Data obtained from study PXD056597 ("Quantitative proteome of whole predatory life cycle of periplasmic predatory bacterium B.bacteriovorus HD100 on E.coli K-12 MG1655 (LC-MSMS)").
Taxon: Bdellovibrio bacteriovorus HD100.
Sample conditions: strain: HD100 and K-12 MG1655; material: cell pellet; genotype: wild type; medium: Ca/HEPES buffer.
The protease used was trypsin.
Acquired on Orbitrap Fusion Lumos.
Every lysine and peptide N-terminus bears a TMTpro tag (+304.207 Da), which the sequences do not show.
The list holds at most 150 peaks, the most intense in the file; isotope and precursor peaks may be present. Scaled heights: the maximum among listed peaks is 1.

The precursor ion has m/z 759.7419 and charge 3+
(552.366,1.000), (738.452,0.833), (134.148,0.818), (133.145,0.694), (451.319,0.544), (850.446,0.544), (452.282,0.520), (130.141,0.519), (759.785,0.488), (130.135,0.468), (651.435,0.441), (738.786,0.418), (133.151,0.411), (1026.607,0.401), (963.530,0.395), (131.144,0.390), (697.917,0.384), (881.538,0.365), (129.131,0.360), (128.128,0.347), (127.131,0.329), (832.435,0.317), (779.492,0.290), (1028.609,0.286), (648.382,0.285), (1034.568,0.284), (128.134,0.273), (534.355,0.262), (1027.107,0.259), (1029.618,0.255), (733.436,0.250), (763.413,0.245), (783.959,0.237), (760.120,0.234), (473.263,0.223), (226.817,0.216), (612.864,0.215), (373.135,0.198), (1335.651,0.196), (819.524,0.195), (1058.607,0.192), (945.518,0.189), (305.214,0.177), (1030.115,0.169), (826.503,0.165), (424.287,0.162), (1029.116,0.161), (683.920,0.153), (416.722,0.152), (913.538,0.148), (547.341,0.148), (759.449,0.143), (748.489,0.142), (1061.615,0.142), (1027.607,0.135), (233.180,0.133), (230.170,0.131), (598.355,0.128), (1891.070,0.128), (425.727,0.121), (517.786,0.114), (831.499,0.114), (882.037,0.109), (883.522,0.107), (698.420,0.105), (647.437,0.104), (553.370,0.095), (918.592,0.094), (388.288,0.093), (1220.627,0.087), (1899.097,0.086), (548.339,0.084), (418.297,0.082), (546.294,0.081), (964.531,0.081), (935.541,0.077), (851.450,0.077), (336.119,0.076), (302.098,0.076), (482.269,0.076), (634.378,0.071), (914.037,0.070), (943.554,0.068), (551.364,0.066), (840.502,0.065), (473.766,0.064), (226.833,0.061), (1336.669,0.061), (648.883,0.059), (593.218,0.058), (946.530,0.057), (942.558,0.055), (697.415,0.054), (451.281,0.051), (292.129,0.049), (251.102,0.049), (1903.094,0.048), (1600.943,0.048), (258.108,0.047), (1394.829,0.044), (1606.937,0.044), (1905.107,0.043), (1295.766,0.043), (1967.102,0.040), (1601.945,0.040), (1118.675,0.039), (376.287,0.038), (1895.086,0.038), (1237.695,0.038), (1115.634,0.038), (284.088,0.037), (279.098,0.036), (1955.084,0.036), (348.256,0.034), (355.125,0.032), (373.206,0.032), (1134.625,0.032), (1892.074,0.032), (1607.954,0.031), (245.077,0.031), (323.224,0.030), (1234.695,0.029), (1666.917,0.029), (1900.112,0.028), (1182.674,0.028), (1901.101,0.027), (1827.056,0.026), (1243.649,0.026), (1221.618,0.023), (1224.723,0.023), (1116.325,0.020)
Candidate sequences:
1) LESESIAGEDYGAVTK [99%]
Formula: C87[13C]14H163N19[15N]4O35
Calculated mass: 2276.2033 Da
Precursor error: +0.2 ppm
Intensity explained: 48%
Bond coverage: 13 of 15
Source protein: Uncharacterized protein (Bd0498, Q6MQH0)
Organism: Bdellovibrio bacteriovorus
Order not shown by the fragments: G8-E9, G12-A13
Identified fragments:
  127.131 reporter ion
  128.128 reporter ion
  128.134 reporter ion
  129.131 reporter ion
  130.135 reporter ion
  130.141 reporter ion
  131.144 reporter ion
  133.145 reporter ion
  133.151 reporter ion
  134.148 reporter ion
  258.108 internal-AGE
  284.088 internal-GED-H2O
  292.129 internal-YGA
  302.098 internal-GED
  305.214 cleaved tag
  336.119 internal-DYG
  373.135 internal-AGED
  418.297 b1
  451.319 y1
  534.355 y2-H2O
  547.341 b2
  548.339 b2+i
  552.366 y2
  553.370 y2+i
  634.378 b3
  651.435 y3
  763.413 b4
  779.492 y5
  832.435 b5-H2O
  850.446 b5
  851.450 b5+i
  935.541 a6
  942.558 y6
  945.518 b6-H2O
  963.530 b6
  964.531 b6+i
  1034.568 b7
  1220.627 b9
  1243.649 y9
  1335.651 b10
Likely interfering peptide: FPNKEAVATIM(+15.99)K, charge 3, m/z 759.79; its peaks: y2 598.355, y5 883.522, y8 1182.674, b5 1224.723, b6 1295.766, b7 1394.829